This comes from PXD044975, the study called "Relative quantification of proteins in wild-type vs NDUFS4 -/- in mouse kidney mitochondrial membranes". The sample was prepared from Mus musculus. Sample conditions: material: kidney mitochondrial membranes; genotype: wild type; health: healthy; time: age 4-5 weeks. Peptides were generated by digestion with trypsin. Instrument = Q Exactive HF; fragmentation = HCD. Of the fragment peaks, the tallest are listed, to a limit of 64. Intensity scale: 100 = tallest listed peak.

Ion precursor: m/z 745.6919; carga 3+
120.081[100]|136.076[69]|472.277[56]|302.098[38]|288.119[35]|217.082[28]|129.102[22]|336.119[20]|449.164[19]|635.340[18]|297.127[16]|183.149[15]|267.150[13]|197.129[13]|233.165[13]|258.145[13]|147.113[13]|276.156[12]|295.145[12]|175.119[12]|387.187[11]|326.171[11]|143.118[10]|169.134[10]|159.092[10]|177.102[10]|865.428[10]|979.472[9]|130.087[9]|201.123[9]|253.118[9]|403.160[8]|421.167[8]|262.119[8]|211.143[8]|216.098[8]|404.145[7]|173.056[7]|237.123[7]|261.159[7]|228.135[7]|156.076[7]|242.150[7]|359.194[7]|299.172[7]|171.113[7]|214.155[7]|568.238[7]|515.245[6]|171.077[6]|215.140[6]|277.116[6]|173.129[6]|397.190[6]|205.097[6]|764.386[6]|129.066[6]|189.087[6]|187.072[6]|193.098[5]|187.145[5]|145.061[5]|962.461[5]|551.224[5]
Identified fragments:
ion	m/z
immonium F	120.081
y1-H2O	129.102
y1-NH3	130.087
immonium Y	136.076
int(AV-CO)	143.118
y1	147.113
int(PV-CO)	169.134
int(AV)	171.113
int(FG-CO)	177.102
int(DA)	187.072
a2	189.087
int(PV)	197.129
int(FG)	205.097
int(QI-CO)	214.155
int(NT)	216.098
b2	217.082
int(VQ)	228.135
int(IF-CO)	233.165
int(QI)	242.150
y2-H2O	258.145
int(IF)	261.159
int(FN)	262.119
y2	276.156
b3	288.119
int(AVQ)	299.172
int(PVE)	326.171
a4	359.194
b4	387.187
y4	472.277
b5	515.245
y5	635.340
y6	764.386
y7	865.428
y8	979.472
Assignment: TDAVQIFGGYGFNTEYPVEK (99%)
Monoisotopic mass: 2234.0532 Da
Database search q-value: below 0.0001
Observed mass: 2234.054 Da
Peptide ends: one end was not made by the enzyme
Order not shown by the fragments: T1-D2, I6-F12, P17-V18